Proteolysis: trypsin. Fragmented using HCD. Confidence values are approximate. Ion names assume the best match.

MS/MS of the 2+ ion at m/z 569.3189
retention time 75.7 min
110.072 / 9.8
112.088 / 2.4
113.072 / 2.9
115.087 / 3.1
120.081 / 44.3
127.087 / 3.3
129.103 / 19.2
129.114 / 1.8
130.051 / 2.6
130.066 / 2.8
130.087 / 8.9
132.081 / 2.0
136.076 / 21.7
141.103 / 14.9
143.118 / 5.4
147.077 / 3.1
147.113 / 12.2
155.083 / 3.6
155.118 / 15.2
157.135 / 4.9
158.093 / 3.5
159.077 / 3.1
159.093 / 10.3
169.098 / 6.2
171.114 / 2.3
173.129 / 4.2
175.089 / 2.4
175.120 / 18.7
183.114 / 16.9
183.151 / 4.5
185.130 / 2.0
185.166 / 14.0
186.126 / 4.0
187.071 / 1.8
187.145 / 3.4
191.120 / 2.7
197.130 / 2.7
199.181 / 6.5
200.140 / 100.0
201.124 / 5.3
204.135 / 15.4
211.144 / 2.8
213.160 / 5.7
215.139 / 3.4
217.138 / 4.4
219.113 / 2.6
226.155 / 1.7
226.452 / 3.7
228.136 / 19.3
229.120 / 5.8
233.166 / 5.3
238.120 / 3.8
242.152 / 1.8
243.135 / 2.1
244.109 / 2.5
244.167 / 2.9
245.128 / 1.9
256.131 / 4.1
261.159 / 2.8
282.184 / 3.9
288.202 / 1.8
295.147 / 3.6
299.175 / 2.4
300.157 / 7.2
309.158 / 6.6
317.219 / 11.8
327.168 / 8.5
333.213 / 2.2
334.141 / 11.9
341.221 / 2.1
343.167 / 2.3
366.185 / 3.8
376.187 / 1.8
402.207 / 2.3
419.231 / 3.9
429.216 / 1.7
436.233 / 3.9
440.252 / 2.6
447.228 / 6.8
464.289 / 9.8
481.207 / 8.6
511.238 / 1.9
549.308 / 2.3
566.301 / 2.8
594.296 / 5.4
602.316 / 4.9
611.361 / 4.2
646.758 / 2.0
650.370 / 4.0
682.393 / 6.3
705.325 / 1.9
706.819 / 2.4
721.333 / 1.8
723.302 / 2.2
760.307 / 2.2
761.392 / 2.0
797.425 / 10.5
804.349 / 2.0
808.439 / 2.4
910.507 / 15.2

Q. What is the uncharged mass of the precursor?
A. Computed: 1136.623 Da. Method: (m/z − 1.00728) × 2.

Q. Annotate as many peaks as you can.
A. 147.113 [y1 +K], 204.135 [y2 +G], 317.219 [y3 +L], 464.289 [y4 +F], 611.361 [y5 +F], 682.393 [y6 +A], 797.425 [y7 +D], 910.507 [y8 +L], 228.136 [b2 +NI], 341.221 [b3 +L], 129.103 [y1-H2O], 130.087 [y1-NH3], 186.126 [y2-H2O], 200.140 [a2], 300.157 [int. LDA], 334.141 [int. DAF], 366.185 [int. AFF], 447.228 [int. LDAF], 481.207 [int. DAFF], 120.081 [imm(F)]

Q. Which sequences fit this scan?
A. NILDAFFLGK [near certain]